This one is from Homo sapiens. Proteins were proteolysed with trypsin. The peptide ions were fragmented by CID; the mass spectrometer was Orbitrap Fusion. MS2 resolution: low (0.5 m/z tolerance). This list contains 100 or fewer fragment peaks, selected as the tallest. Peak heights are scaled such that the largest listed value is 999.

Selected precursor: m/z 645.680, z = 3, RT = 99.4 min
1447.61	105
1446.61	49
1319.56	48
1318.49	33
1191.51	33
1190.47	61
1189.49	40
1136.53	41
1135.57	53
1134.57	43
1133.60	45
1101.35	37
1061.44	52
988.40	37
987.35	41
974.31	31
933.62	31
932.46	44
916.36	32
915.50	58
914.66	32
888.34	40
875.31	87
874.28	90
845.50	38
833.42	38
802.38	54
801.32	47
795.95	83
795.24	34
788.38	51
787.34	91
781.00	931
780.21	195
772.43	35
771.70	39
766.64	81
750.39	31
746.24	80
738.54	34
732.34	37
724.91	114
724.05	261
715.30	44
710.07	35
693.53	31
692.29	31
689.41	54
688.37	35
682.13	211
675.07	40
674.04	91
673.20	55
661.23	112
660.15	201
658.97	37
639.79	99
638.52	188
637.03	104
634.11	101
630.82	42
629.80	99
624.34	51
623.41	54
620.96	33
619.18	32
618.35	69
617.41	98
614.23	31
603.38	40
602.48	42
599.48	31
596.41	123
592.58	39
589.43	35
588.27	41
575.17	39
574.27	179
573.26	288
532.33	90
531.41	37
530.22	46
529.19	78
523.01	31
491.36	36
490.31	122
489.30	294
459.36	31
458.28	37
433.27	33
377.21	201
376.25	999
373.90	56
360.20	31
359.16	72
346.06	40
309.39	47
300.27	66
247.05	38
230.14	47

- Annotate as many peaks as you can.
  376.25	y1
489.30	y2
573.26	b6
724.05	b14^2
682.13	y10^2
377.21	y1 iso1
660.15	b13^2 or b7
780.21	b15^2
638.52	y9^2
490.31	y2 iso1
639.79	prec-H2O^3
629.80	y9-NH3^2 or y9-H2O^2
617.41	y3
532.33	y7^2
766.64	y12^2
359.16	y1-NH3
1446.61	b14
1189.49	b12
247.05	b2
738.54	y11^2
1318.49	b13

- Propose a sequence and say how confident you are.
  VFVGGLSPDTSEEQIK[TMT6plex]
P(correct): 0.99

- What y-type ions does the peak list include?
  y1, y2, y3, y7, y9, y10, y11 and y12.

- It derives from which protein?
  Heterogeneous nuclear ribonucleoprotein D-like (HNRNPDL, O14979), residues 235 to 250.

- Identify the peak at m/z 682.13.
  m/z 682.13 = y10^2; the last 10 residues (SPDTSEEQIK), charge 2+.